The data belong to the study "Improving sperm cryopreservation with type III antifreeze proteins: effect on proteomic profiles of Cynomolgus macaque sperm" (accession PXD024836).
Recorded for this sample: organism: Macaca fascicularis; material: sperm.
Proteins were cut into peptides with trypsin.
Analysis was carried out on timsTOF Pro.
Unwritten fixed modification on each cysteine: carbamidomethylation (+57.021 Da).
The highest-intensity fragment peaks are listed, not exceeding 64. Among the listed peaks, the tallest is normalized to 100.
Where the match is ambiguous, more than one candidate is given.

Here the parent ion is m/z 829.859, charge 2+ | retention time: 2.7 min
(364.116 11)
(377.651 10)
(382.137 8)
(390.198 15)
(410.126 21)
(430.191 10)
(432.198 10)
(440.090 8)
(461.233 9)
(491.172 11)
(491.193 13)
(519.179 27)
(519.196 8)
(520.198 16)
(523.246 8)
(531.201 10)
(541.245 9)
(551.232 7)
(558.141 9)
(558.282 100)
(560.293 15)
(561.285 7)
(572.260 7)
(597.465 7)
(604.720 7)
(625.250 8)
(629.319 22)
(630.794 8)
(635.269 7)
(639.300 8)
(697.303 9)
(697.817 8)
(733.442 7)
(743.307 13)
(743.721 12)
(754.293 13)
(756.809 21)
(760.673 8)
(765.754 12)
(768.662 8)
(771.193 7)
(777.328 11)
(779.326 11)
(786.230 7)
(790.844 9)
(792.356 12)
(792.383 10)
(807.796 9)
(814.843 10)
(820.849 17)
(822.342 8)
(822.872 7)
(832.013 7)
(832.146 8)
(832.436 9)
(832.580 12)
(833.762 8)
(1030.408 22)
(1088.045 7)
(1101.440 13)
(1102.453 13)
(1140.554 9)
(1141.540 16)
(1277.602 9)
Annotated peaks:
b3-18	364.12
b3	382.14
y3	390.20
y4	461.23
b4	519.20
b9^2+	551.23
y5	558.28
y6	629.32
y11-17^2+	630.79
b11^2+	635.27
y11^2+	639.30
b13^2+	756.81
y7	792.38
parent-18^2+	820.85
b8	1030.41
b9	1101.44
y10	1140.55
y11	1277.60
Best match: HEDHPHNYAPANEK, 99%
Elemental formula: C71H99N23O24
Monoisotopic mass: 1657.7233 Da
Intensity explained: 39%
Bond coverage: 8 of 13
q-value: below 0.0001
Measured neutral mass: 1657.703 Da